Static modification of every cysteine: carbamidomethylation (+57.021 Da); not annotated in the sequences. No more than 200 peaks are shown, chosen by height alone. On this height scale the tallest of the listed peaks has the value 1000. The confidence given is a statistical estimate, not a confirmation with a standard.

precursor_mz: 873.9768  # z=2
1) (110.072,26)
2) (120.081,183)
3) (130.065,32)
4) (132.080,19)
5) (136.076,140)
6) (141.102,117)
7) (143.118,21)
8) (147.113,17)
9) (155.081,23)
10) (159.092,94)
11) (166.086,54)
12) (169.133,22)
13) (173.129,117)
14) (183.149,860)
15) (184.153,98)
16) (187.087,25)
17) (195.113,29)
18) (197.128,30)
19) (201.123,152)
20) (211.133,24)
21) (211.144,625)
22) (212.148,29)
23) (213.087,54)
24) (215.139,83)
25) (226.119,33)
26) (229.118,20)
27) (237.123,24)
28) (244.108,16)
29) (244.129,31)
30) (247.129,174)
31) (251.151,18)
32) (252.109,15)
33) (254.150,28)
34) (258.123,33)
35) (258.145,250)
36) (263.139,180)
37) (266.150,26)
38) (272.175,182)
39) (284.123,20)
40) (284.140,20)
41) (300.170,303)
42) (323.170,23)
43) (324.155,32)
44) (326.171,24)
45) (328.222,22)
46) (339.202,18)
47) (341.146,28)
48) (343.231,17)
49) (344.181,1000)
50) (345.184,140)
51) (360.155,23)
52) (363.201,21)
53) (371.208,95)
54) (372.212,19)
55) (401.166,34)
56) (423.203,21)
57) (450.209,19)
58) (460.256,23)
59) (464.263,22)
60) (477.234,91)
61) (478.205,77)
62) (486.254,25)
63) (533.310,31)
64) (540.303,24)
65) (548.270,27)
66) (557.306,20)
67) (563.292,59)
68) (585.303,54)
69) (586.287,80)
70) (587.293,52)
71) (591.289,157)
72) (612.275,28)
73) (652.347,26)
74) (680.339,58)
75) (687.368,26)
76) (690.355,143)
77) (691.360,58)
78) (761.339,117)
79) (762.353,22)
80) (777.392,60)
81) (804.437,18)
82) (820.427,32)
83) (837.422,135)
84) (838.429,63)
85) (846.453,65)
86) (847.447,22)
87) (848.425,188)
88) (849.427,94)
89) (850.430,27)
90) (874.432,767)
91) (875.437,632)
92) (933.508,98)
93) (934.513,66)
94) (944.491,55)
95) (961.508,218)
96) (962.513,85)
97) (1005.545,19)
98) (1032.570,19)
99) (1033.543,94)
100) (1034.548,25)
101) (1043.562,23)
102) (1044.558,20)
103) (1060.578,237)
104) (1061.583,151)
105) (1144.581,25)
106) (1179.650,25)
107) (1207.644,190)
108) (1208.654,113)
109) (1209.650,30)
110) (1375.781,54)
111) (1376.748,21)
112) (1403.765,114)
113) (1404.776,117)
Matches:
#1 SLGLPENHIVFPVPID (99%)
Modified residues: none | Formula: C82H127N19O23 | Calculated mass: 1745.9352 Da | Explained intensity: 40% | Bonds covered: 8 of 15 | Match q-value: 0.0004 | From protein: Neutrophil gelatinase-associated lipocalin (LCN2, P80188) | Species: Homo sapiens | Precursor neutral mass: 1745.939 Da | Order taken from the database: S1-L2, L4-H8, P12-V13, I15-D16
Ion assignments: 110.07 H immonium, 120.08 F immonium, 173.13 a2, 201.12 b2, 229.12 y2-H2O, 247.13 y2, 258.15 b3, 326.17 y3-H2O, 341.15 int PEN, 344.18 y3, 345.18 y3 iso1, 464.26 int NHIV, 478.21 int PENH, 540.30 y5, 591.29 int PENHI, 687.37 y6, 690.36 int PENHIV, 691.36 int PENHIV iso1, 820.43 a8, 848.43 b8, 849.43 b8 iso1, 850.43 b8 iso2, 944.49 b9-NH3, 961.51 b9, 962.51 b9 iso1, 1060.58 b10, 1061.58 b10 iso1, 1179.65 a11, 1207.64 b11, 1208.65 b11 iso1, 1209.65 b11 iso2, 1375.78 a13, 1403.77 b13, 1404.78 b13 iso1

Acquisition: The sample under study is from Homo sapiens. Sputum solubilised with DTT in PBS, centrifuged; RapiGest, iodoacetamide alkylation, trypsin digestion, Evotip C18 desalting; label-free nano-LC-MS/MS on Q Exactive HF, 35 min gradient, data-dependent top-16 HCD, positive mode. Recorded for this sample: material: sputum. Protease used: trypsin. The instrument in this experiment was Q Exactive HF.